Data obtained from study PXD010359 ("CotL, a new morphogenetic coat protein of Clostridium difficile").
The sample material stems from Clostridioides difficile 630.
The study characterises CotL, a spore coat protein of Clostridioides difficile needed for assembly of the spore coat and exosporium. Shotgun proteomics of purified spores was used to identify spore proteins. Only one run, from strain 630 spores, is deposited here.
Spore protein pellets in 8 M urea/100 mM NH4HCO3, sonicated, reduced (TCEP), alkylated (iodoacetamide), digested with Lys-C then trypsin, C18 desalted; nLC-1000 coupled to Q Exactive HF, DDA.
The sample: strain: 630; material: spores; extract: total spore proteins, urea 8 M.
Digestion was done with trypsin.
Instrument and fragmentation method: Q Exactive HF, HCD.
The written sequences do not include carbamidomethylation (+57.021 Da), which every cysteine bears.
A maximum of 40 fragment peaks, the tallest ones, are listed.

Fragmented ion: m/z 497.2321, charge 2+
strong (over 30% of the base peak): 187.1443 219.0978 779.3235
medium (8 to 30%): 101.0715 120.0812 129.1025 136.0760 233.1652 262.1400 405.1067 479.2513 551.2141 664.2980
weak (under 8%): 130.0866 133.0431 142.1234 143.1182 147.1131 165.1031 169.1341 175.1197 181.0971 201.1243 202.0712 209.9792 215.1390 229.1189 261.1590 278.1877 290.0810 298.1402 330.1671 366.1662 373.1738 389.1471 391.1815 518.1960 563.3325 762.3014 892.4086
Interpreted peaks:
y1+ 147.1131
y2+ 262.1400
y3+ 391.1815
y4+ 551.2141
y5+ 664.2980
y6+ 779.3235
y7+ 892.4086
b2+ 215.1390
b3+ 330.1671
y1-H2O+ 129.1025
y1-NH3+ 130.0866
y3-H2O+ 373.1738
y6-NH3+ 762.3014
a2+ 187.1443
int ID-CO 201.1243
int ID 229.1189
int CE 290.0810
int DIC 389.1471
int CED 405.1067
int DICE 518.1960
imm. C(cam) 133.0431
Assignment: TIDICEDK
Posterior probability: 0.99
Mods: only the fixed ones
Molecular formula: C40H68N10O17S
Calculated monoisotopic mass: 992.4485 Da
Mass error: +1.2 ppm
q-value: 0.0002
Protein match: Sirohydrochlorin cobaltochelatase (cbiK, Q180S2)
Location: 21-28
Taxon: Clostridioides difficile
Observed mass: 992.450 Da
Residues the ladder does not order: none